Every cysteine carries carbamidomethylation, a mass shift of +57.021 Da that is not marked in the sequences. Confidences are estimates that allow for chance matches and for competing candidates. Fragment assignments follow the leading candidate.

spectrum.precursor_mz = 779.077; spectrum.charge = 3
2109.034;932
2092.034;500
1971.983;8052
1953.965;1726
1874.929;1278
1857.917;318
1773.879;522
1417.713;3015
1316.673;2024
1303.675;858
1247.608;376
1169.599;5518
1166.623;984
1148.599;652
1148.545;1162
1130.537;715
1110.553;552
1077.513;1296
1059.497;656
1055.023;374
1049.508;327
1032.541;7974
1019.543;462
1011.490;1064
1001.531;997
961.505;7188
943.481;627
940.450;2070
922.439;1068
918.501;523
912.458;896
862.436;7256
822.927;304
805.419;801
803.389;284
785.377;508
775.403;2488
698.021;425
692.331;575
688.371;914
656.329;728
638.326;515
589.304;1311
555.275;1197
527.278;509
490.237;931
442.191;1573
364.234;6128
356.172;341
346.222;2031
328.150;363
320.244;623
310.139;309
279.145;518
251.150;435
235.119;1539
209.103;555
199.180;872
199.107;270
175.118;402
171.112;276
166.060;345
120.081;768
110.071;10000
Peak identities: 175.118 [y1], 490.237 [y4], 589.304 [y5], 688.371 [y6], 775.403 [y7], 862.436 [y8], 961.505 [y9], 1032.541 [y10], 1169.599 [y11], 1316.673 [y12], 1417.713 [y13], 822.927 [y15++], 1773.879 [y16], 1874.929 [y17], 1971.983 [y18], 2109.034 [y19], 1055.023 [y19++], 364.234 [b3], 805.419 [b7], 918.501 [b8], 1019.543 [b9], 1166.623 [b10], 1303.675 [b11], 1857.917 [y17-NH3], 1953.965 [y18-H2O], 346.222 [b3-H2O], 1001.531 [b9-H2O], 1148.599 [b10-H2O], 199.180 [a2], 171.112 [int AV], 199.107 [int PT], 209.103 [int HA], 235.119 [int HP], 251.150 [int IH], 310.139 [int PTE-H2O], 328.150 [int PTE], 356.172 [int FHA], 442.191 [int PTEN], 555.275 [int PTENI], 110.071 [imm. H], 120.081 [imm. F]
Best hit: LIHPTENITFHAVSSVVNNSR (0.99)
Modified residues: none | Explained intensity: 84% | Cleavages seen: 17 of 20 | Order not fixed by the main ion series: N18-S20

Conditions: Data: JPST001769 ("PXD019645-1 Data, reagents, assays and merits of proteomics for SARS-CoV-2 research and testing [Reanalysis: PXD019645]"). The protease here was trypsin. Instrument | Orbitrap Fusion Lumos.